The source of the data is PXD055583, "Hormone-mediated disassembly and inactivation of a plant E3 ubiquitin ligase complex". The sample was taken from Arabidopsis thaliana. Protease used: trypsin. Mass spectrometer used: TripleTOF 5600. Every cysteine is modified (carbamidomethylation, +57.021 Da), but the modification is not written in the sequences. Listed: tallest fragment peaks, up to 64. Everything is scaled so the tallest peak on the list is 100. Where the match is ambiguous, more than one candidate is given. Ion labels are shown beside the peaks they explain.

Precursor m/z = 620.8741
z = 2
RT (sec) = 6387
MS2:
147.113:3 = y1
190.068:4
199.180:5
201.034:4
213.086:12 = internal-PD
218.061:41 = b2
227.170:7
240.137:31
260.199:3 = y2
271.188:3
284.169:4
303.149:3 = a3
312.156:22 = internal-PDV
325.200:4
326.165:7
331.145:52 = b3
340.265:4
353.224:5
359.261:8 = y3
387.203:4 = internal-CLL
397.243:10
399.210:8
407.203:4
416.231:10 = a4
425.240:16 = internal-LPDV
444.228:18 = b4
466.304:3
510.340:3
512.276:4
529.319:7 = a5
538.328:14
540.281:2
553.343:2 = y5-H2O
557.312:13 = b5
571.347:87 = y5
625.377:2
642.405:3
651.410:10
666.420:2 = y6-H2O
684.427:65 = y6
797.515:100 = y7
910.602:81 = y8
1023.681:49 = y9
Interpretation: GCLLLLPDVLK
Certainty: 0.99
Modified residues: only the fixed ones
Elemental formula: C57H101N13O15S
Monoisotopic mass: 1239.7261 Da
Explained intensity: 81%
Precursor neutral mass: 1239.734 Da
Residues whose order the peaks leave open: G1-C2, P7-D8